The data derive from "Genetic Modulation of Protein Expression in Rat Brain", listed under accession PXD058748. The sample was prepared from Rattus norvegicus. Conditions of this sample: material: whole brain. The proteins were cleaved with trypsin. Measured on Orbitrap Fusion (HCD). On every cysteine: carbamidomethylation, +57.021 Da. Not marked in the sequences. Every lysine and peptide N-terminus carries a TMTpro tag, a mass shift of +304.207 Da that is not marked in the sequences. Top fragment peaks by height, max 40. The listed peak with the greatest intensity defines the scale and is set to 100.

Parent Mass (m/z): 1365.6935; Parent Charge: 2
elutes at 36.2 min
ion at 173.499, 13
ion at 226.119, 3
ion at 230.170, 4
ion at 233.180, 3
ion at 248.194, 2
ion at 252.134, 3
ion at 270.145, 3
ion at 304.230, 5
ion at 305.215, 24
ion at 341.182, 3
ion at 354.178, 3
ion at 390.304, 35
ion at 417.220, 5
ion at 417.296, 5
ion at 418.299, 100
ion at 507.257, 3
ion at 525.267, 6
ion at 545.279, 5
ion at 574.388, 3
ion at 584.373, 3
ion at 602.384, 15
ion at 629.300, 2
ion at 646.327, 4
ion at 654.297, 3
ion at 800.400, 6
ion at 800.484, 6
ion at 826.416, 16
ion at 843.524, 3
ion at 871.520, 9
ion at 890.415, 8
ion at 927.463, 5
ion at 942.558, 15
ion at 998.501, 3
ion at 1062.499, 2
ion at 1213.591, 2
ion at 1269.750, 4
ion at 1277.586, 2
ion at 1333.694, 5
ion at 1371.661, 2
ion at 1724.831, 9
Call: LPSPTAAPQQSASQATPM(+15.99)TQGQGR
Probability correct: 0.90
Other contenders: n/a
Modifications: oxidation on M18 | Elemental formula: C107[13C]7H189N33[15N]2O40S | Monoisotopic mass: 2729.3727 Da | Mass error: -0.1 ppm | Matched intensity: 87% | Backbone bonds with an ion: 11 of 23 | Species: Rattus norvegicus | Neutral mass: 2729.372 Da | Residues the ladder does not order: P2-S3, P4-T5, P8-A12, S13-Q14, A15-T16, P17-M18, G21-R24
Fragment matches: 417.220 y4; 545.279 y5; 646.327 y6; 890.415 y8; 1062.499 y10; 1277.586 y12; 418.299 b1; 602.384 b3; 800.484 b5; 871.520 b6; 942.558 b7; 629.300 y6-NH3; 826.416 y8-CH4SO; 927.463 y9-CH4SO; 998.501 y10-CH4SO; 1213.591 y12-CH4SO; 1371.661 y14-CH4SO; 1724.831 y17-CH4SO; 584.373 b3-H2O; 390.304 a1; 574.388 a3; 843.524 a6; 1333.694 parent-CH4SO++; 226.119 internal PQ; 252.134 internal PTA-H2O; 270.145 internal PTA; 341.182 internal PTAA; 354.178 internal PQQ; 525.267 internal PSPTAA; 305.215 cleaved tag